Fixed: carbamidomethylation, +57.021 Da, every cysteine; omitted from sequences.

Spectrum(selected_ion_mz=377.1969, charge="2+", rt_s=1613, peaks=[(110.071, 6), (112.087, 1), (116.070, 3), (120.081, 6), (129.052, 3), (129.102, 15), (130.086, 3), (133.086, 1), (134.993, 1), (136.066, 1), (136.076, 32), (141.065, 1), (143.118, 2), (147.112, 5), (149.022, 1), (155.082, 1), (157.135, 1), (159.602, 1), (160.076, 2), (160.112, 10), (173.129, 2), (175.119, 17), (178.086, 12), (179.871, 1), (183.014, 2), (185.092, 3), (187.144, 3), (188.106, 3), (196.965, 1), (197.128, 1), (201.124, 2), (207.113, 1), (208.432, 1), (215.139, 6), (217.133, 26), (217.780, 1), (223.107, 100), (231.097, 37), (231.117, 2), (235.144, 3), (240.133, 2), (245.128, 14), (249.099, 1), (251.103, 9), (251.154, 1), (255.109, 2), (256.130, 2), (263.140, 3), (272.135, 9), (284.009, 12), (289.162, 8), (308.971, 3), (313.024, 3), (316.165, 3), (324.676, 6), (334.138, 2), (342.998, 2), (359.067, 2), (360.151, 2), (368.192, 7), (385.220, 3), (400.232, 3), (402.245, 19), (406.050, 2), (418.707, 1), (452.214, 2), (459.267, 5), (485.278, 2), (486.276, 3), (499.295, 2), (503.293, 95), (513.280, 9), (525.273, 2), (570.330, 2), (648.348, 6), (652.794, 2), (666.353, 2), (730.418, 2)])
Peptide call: SYTLNR
Posterior probability: 95%
Modified residues: none | Calculated monoisotopic mass: 752.3817 Da | Matched intensity: 57% | Bonds covered: 5 of 5 | Residues the ladder does not order: none
Fragment matches: y1 175.12, y2 289.16, y3 402.25, y4 503.29, y5 666.35, b2 251.10, y2-NH3 272.14, y3-NH3 385.22, y4-H2O 485.28, y5-H2O 648.35, y5-H2O²⁺ 324.68, b3-H2O 334.14, a2 223.11, prec-H2O²⁺ 368.19, internal TL-CO 187.14, internal TL-H2O 197.13, internal TL 215.14, imm. R-NH3 112.09, imm. Y 136.08

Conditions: Sampled organism(s): Homo sapiens. For digestion, trypsin was used. These are HCD spectra.